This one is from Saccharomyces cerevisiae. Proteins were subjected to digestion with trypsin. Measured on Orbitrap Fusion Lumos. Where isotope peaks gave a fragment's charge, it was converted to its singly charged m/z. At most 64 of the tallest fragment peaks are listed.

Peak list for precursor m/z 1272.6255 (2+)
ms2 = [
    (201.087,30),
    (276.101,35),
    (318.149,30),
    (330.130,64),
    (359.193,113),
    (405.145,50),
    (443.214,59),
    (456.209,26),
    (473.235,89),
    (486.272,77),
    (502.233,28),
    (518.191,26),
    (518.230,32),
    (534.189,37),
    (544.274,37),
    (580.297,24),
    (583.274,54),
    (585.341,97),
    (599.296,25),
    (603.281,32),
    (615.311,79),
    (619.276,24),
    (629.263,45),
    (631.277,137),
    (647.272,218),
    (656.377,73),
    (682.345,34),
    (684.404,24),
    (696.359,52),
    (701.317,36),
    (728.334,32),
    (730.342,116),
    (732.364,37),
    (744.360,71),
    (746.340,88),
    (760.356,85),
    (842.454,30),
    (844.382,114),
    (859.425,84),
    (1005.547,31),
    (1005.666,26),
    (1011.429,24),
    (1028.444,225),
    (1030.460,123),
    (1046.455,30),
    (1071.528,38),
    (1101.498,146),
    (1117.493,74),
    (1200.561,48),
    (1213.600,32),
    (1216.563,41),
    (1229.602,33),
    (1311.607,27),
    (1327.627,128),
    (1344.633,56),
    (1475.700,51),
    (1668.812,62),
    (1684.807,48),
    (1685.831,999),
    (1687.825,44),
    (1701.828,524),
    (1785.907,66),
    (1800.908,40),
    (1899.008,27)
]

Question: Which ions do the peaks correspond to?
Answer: y3 +PDK 359.193, y4 +N 473.235, y5 +A 544.274, y6 +A 615.311, y7 +D 730.342, y8 +N 844.382, y9 +W 1030.460, y10 +A 1101.498, y11 +V 1200.561, y13 +FQ 1475.700, y15 +PL 1685.831, b3 +IGM(ox) 318.149, b5 +AE 518.230, b6 +E 647.272, b7 +I 760.356, b8 +V 859.425, y4-NH3 456.209, y12-NH3 1311.607, y15-NH3 1668.812, b6-CH4SO 583.274, b6-H2O 629.263, b7-CH4SO 696.359, a6 619.276, a7 732.364, AE internal 201.087, GM(ox)A internal 276.101, AEE internal 330.130, GM(ox)AE internal 405.145, AEEI internal 443.214, PLFQ internal 486.272, PLFQV internal 585.341, PLFQVA internal 656.377

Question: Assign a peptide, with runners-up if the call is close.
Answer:
1. IGM(ox)AEEIVPLFQVAWNDAANPDK (confidence 0.99)

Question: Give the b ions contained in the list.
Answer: b3, b5, b6, b7 and b8.

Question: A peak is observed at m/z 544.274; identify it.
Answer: m/z 544.274 is y5: the last 5 residues (ANPDK), charge 1+.

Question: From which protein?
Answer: Acetyl-CoA carboxylase (ACC1, Q00955), residues 1629 to 1651.